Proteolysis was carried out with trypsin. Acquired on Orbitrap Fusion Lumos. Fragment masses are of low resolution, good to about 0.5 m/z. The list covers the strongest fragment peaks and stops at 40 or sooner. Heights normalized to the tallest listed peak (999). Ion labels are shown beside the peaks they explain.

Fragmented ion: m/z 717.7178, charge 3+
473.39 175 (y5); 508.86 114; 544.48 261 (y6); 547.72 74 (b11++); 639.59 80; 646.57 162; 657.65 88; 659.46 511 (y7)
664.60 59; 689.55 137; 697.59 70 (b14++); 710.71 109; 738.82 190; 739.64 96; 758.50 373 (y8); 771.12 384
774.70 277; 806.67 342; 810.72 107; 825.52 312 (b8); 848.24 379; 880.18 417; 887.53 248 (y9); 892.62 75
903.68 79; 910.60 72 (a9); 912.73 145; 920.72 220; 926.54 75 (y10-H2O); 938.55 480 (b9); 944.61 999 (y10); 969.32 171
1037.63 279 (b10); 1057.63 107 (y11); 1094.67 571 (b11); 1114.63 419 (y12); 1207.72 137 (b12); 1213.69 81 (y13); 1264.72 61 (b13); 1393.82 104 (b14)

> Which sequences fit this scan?
KLANPDGEIVGLGEVDAGALGR [firm]

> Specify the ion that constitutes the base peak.
That's y10 at m/z 944.61, in other words the last 10 residues (GEVDAGALGR), charge 1+.

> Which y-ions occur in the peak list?
y5, y6, y7, y8, y9, y10, y11, y12 and y13.